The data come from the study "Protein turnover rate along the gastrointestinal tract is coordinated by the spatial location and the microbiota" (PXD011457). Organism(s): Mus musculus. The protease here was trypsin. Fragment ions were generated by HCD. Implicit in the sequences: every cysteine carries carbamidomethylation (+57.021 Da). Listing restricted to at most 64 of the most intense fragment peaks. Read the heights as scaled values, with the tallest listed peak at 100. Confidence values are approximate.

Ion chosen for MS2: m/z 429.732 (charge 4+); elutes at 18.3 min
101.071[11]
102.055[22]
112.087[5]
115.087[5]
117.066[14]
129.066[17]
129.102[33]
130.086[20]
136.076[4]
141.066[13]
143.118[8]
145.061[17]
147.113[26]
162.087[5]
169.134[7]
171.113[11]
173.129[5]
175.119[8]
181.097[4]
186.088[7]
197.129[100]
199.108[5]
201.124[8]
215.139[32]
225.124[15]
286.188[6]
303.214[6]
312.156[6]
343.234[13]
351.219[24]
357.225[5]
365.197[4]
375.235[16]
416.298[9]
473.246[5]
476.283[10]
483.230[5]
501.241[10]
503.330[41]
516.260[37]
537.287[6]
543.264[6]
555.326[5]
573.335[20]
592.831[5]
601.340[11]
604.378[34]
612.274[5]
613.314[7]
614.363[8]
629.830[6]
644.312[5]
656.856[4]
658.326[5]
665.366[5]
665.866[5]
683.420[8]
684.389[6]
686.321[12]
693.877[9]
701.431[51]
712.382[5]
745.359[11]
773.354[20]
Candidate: ELSGQNRTEPTSIRK
Match probability: 99%
Modifications: none; Chemical formula: C70H122N24O26; Calculated mass: 1714.8962 Da; Share of listed intensity explained: 47%; Backbone bonds with an ion: 9 of 14; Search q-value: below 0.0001; Protein match: Ladinin-1 (Lad1, P57016); Organism: Mus musculus; Observed mass: 1714.899 Da
Explained peaks:
imm. Q	101.071
a1+	102.055
imm. R-NH3	112.087
y1-H2O+	129.102
y1-NH3+	130.086
y1+	147.113
a2+	215.139
b2-H2O+	225.124
y2-NH3+	286.188
y2+	303.214
b3-H2O+	312.156
y6++	351.219
internal SIR	357.225
y3+	416.298
internal NRTE	501.241
y4+	503.330
internal PTSIR	555.326
y10++	601.340
y5+	604.378
y11-NH3++	656.856
y11++	665.366
y11++ M+1	665.866
y6-H2O+	683.420
y12++	693.877
y6+	701.431